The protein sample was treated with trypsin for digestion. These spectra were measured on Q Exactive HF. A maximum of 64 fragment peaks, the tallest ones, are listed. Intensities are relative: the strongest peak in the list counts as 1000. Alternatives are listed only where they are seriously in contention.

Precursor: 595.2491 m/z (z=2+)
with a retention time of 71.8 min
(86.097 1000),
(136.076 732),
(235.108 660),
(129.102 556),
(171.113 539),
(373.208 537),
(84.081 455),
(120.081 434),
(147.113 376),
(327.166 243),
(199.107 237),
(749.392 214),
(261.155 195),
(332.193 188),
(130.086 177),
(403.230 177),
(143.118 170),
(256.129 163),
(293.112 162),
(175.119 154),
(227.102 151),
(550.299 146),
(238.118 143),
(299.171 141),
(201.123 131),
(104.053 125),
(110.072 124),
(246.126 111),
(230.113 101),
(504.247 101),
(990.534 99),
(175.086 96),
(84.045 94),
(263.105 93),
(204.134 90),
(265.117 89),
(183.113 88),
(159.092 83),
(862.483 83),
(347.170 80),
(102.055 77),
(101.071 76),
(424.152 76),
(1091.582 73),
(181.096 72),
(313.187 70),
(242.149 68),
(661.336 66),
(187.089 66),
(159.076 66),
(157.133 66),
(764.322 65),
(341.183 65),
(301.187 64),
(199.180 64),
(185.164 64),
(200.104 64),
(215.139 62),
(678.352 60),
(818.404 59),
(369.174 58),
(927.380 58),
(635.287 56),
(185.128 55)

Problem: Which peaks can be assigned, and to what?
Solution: 136.076 is immonium Y, 235.108 is a2, 129.102 is y1-H2O, 373.208 is y3, 84.081 is immonium K-NH3, 120.081 is immonium F, 147.113 is y1, 130.086 is y1-NH3, 104.053 is immonium M, 504.247 is y4, 84.045 is immonium E-H2O, 263.105 is b2, 102.055 is immonium E, 424.152 is int(YEM), 764.322 is y6, 927.380 is y7, 635.287 is y5

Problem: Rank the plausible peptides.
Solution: DFYEMMPEK
Match confidence: 0.99
Alternatives: none found

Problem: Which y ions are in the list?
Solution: y1, y3, y4, y5, y6 and y7.

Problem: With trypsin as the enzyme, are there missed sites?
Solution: It has none.

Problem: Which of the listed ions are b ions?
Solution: b2.

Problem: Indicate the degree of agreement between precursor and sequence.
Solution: The calculated value is m/z 595.2488, and the resulting error is +0.4 ppm.